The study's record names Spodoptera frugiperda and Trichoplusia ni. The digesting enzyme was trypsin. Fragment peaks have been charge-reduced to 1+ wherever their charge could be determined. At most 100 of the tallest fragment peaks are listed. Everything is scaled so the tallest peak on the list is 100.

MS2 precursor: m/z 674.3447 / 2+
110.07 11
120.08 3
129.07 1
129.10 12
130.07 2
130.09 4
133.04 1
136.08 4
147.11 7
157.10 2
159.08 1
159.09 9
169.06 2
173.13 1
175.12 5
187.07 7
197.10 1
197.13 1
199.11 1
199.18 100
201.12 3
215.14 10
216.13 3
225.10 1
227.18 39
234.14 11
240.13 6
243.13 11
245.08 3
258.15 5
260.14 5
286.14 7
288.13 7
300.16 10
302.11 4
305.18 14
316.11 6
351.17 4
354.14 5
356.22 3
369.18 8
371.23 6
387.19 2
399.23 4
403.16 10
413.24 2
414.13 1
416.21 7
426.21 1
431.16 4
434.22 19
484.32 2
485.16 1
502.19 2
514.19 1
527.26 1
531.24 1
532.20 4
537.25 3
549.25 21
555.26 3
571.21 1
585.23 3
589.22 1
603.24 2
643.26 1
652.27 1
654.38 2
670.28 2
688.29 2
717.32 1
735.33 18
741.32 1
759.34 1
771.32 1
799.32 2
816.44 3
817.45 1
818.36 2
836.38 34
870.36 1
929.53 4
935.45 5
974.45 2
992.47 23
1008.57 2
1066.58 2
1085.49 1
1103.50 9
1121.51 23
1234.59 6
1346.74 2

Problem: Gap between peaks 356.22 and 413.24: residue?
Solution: Peak-to-peak difference 57.02; matches glycine (G), residue mass 57.02.

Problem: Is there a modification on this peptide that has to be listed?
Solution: Negative.

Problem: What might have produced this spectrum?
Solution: ILEGVTWDEASK - confident, 99%

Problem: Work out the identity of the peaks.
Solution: a2 = 199.18 | b2 = 227.18 | y7 = 836.38 | y9 = 992.47 | y10 = 1121.51 | y5 = 549.25 | y4 = 434.22 | y6 = 735.33 | y3 = 305.18 | y1-H2O = 129.10 | int LE = 243.13 | y2 = 234.14 | int TWD = 403.16 | int LEG = 300.16 | int LE-CO = 215.14 | y10-H2O = 1103.50 | W immonium = 159.09 | y4-H2O = 416.21 | int TW = 288.13 | int EG = 187.07 | y1 = 147.11 | int EGV = 286.14 | int DEA = 316.11 | y11 = 1234.59 | int GVT-H2O = 240.13 | int GVT = 258.15 | int TW-CO = 260.14 | y8 = 935.45 | int WDE = 431.16 | int LEGV = 399.23 | int TWDE = 532.20 | y1-NH3 = 130.09 | int WD = 302.11 | int DE = 245.08 | y2-H2O = 216.13 | int VT = 201.12 | b3 = 356.22 | b4 = 413.24 | y7-H2O = 818.36 | int EG-H2O = 169.06 | int WDEA = 502.19 | y9-H2O = 974.45 | int EGVT = 387.19 | int GV = 157.10 | y5-H2O = 531.24 | int VT-CO = 173.13 | int AS = 159.08 | y6-H2O = 717.32

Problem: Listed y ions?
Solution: y1, y2, y3, y4, y5, y6, y7, y8, y9, y10 and y11.